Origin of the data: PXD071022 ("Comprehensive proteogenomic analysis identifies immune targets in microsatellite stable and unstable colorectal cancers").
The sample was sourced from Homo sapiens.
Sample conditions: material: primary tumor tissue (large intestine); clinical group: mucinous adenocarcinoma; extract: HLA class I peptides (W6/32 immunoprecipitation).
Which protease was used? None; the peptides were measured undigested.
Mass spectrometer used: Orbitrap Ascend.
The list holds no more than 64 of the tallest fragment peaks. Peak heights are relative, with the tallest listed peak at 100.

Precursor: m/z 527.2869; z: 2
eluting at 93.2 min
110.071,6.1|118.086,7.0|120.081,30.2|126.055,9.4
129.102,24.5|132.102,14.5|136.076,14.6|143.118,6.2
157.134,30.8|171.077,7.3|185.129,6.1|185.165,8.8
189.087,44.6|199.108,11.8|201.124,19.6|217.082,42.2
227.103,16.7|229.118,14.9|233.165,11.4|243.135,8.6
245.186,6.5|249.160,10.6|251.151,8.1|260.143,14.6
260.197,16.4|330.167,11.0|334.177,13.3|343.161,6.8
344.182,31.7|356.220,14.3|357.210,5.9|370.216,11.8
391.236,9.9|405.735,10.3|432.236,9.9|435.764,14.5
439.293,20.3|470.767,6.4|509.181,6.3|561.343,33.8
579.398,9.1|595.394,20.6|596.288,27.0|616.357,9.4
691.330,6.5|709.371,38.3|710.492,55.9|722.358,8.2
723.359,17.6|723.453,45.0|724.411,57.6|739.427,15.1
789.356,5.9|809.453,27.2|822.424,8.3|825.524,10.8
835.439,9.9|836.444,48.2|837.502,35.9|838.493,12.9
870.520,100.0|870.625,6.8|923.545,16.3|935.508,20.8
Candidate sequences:
1) SEIYGLMKI: almost certain
Mods: none
Error: +1.5 ppm
Share of listed intensity explained: 21%
Bonds covered: 6 of 8
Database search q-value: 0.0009
From protein: Glycerol kinase (GK, P32189)
Residues: 237-245
Precursor neutral mass: 1052.559 Da
Stretches of unproven order: S1-E2, G5-L6
Labelled peaks: 132.10 (y1); 136.08 (immonium Y); 189.09 (a2); 217.08 (b2); 260.20 (y2); 330.17 (b3); 334.18 (internal IYG); 391.24 (y3); 561.34 (y5); 724.41 (y6)
Looks chimeric with: ALFQRPPLI, 2+, precursor 527.82. Ions: 185.13 (b2); 245.19 (y2); 439.29 (y4); 595.39 (y5); 616.36 (b5); 723.45 (y6); 870.52 (y7); 923.55 (b8)